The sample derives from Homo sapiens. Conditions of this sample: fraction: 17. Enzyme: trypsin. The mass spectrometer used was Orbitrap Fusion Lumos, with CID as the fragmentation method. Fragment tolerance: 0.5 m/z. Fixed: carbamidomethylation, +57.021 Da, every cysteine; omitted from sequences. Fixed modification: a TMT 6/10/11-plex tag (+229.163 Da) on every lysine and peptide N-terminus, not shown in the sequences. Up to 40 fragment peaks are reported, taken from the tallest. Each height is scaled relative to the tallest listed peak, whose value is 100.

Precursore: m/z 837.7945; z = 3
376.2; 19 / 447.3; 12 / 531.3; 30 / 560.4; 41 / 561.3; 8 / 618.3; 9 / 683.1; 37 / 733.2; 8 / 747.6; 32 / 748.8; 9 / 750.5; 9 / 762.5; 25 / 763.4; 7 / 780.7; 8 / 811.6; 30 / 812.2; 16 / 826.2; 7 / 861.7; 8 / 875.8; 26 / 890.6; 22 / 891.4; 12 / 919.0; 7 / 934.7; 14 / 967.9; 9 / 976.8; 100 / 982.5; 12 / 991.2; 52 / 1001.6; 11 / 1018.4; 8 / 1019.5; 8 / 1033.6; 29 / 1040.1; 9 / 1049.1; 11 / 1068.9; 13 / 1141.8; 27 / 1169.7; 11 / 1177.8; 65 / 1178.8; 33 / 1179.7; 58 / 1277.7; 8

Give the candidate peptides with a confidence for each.
WDLSKFEEQGASDLAK
Confidence: very high, 99%

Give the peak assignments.
y1 at 376.2; y2 at 447.3; y3 at 560.4; y5 at 762.5; y7 at 890.6; y13++ at 934.7; y14++ at 991.2; b2 at 531.3; b6++ at 618.3; b7++ at 683.1; b8++ at 747.6; b9++ at 811.6; b11++ at 875.8; b12++ at 919.0; b13++ at 976.8; b15++ at 1068.9; y8-NH3 at 1001.6; y14-NH3++ or y14-H2O++ at 982.5; y3 M+1 at 561.3; y5 M+1 at 763.4; y7 M+1 at 891.4

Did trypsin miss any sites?
The missed-cleavage count is 1, with no cut after K5.

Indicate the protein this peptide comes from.
Elongation factor-like GTPase 1 (EFL1, Q7Z2Z2), residues 897 to 912.